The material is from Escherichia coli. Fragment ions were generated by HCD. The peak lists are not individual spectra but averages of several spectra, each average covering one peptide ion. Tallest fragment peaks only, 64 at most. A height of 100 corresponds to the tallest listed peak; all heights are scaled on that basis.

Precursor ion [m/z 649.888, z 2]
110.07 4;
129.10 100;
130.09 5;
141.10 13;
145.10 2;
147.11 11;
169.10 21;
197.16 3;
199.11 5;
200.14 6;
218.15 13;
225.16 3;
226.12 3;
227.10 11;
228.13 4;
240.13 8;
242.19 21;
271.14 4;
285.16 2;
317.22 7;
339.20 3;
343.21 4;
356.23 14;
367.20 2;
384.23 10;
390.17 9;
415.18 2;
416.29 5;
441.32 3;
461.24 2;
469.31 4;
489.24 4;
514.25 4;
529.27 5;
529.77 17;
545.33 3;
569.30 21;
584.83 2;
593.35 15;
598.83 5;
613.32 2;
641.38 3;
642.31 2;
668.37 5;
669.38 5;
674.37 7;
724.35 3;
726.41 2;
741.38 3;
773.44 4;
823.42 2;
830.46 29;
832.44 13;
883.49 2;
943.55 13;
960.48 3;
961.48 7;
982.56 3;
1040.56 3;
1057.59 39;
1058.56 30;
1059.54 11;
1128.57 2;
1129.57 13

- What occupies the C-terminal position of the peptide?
  Lysine, written K.

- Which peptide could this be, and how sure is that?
  LKNLGVEEVVAK (0.99)

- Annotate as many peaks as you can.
  y1-H2O (129.10); y1-NH3 (130.09); y1 (147.11); y2-H2O (200.14); y2 (218.15); b2-NH3 (225.16); b2 (242.19); internal-NLG (285.16); y3 (317.22); b3-NH3 (339.20); b3 (356.23); internal-NLGV (384.23); internal-GVEE (415.18); y4 (416.29); a4 (441.32); b4 (469.31); y5 (545.33); y11-NH3++ (584.83); y11++ (593.35); parent-NH3++ (641.38); y6 (674.37); y7 (773.44); y8 (830.46); b8 (883.49); y9 (943.55); b9 (982.56); y10-NH3 (1040.56); y10 (1057.59)

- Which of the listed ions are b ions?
  b2, b3, b4, b8 and b9.

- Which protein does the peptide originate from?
  Putative monooxygenase YdhR (ydhR, P0ACX3), residues 73 to 84.